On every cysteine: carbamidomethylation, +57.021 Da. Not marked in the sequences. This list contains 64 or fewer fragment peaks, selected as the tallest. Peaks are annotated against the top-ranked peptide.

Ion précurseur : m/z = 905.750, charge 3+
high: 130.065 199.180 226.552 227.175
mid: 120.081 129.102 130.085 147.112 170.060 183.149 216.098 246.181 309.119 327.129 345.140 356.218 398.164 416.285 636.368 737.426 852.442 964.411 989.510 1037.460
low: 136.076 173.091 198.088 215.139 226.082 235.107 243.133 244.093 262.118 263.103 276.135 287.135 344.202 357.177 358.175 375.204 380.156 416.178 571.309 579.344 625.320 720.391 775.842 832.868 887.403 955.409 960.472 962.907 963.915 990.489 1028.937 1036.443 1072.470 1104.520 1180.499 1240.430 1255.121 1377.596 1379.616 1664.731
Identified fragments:
| m/z | ion |
|---|---|
| 147.11 | y1 +K |
| 246.18 | y2 +V |
| 416.29 | y4 +GL |
| 579.34 | y5 +Y |
| 636.37 | y6 +G |
| 737.43 | y7 +T |
| 852.44 | y8 +D |
| 989.51 | y9 +H |
| 1104.52 | y10 +D |
| 1379.62 | y12 +GW[Dioxidation] |
| 775.84 | y14^2+ +GN |
| 1664.73 | y15 +N |
| 832.87 | y15^2+ |
| 963.92 | y17^2+ +DF |
| 1037.46 | y18^2+ +F |
| 1180.50 | y21^2+ +NTA |
| 227.18 | b2 +LL |
| 356.22 | b3 +E |
| 571.31 | b5 +NT |
| 129.10 | y1-H2O |
| 130.09 | y1-NH3 |
| 720.39 | y7-NH3 |
| 955.41 | y17-NH3^2+ |
| 1028.94 | y18-NH3^2+ |
| 625.32 | b6-NH3 |
| 887.40 | b8-NH3 |
| 199.18 | a2 |
| 173.09 | TA internal |
| 198.09 | NT-H2O internal |
| 215.14 | LE-CO internal |
| 216.10 | NT internal |
| 226.08 | EN-H2O internal |
| 235.11 | FD-CO internal |
| 243.13 | LE internal |
| 244.09 | EN internal |
| 262.12 | FN internal |
| 263.10 | FD internal |
| 287.14 | NTA internal |
| 327.13 | ENT-H2O internal |
| 345.14 | ENT internal |
| 357.18 | LEN internal |
| 416.18 | ENTA internal |
| 120.08 | immonium F |
| 136.08 | immonium Y |
| 964.41 | y17^2+ isotope |
Best hit: LLENTAFDFNGNGW[Dioxidation]DHDTGYGLVK (very likely)
Bond coverage: 17 of 23
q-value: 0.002
Taxon: Fervidobacterium pennivorans
Stretches of unproven order: N4-T5, D8-F9, G11-N12, G13-W14, G21-L22

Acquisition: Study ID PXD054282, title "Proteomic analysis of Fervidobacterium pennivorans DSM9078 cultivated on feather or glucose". Species sampled: Fervidobacterium pennivorans DSM 9078. The proteins had been digested by trypsin. Note that the instrument was Orbitrap Exploris 480.